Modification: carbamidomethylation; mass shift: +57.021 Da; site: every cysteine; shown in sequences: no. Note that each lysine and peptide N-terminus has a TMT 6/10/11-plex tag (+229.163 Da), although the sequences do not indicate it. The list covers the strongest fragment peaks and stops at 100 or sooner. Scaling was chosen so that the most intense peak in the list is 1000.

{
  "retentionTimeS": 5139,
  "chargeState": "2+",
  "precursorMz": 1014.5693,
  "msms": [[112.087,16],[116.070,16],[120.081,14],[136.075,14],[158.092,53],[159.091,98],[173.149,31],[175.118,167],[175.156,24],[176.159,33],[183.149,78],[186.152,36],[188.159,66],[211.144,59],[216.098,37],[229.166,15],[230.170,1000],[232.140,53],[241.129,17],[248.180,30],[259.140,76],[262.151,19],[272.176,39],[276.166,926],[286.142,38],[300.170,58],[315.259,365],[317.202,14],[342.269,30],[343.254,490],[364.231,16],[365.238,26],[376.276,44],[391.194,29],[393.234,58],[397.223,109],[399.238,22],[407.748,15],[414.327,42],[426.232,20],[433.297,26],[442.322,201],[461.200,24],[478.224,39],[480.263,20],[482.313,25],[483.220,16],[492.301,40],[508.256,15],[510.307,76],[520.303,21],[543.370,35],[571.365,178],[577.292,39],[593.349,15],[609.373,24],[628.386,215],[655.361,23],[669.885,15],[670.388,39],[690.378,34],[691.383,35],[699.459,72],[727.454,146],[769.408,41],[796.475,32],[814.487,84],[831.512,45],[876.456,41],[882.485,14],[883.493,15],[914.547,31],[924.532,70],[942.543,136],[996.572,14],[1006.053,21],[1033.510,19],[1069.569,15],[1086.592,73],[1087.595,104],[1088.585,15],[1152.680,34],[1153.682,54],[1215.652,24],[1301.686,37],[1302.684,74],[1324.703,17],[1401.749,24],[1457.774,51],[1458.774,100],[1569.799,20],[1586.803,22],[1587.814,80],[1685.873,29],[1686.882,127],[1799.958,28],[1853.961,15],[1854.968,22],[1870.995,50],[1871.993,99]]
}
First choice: IVEGVSQPIWLVSDTR (firm, 99%)
Modified residues: only the fixed ones
Calculated monoisotopic mass: 2027.1254 Da
Share of listed intensity explained: 75%
Bond coverage: 14 of 15
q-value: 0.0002
Peaks accounted for: 175.118 = y_1, 276.166 = y_2, 391.194 = y_3, 478.224 = y_4, 577.292 = y_5, 690.378 = y_6, 876.456 = y_7, 1086.592 = y_9, 1301.686 = y_11, 1457.774 = y_13, 1586.803 = y_14, 1685.873 = y_15, 343.254 = b_1, 442.322 = b_2, 571.365 = b_3, 628.386 = b_4, 727.454 = b_5, 814.487 = b_6, 942.543 = b_7, 1152.680 = b_9, 158.092 = y_1-NH3, 259.140 = y_2-NH3, 461.200 = y_4-NH3, 1069.569 = y_9-NH3, 1569.799 = y_14-NH3, 796.475 = b_6-H2O, 924.532 = b_7-H2O, 315.259 = a_1, 414.327 = a_2, 543.370 = a_3, 699.459 = a_5, 914.547 = a_7, 1006.053 = parent-NH3++, 183.149 = internal-PI-CO, 211.144 = internal-PI, 216.098 = internal-SQ, 272.176 = internal-IW-CO, 286.142 = internal-VEG, 300.170 = internal-IW, 397.223 = internal-PIW, 399.238 = internal-WLV, 426.232 = internal-SQPI, 510.307 = internal-PIWL, 609.373 = internal-PIWLV, 112.087 = imm R-NH3, 159.091 = imm W, 230.170 = tag ion

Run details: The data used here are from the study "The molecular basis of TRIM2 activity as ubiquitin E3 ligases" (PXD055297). Organisms in this study: Homo sapiens and Mus musculus. Conditions of this sample: method: TMT isobaric labelling, high pH reversed-phase fractionation, nanoLC-MS/MS DDA; fraction: fraction 3. Proteolysis was carried out with trypsin. Peptides were fragmented with HCD.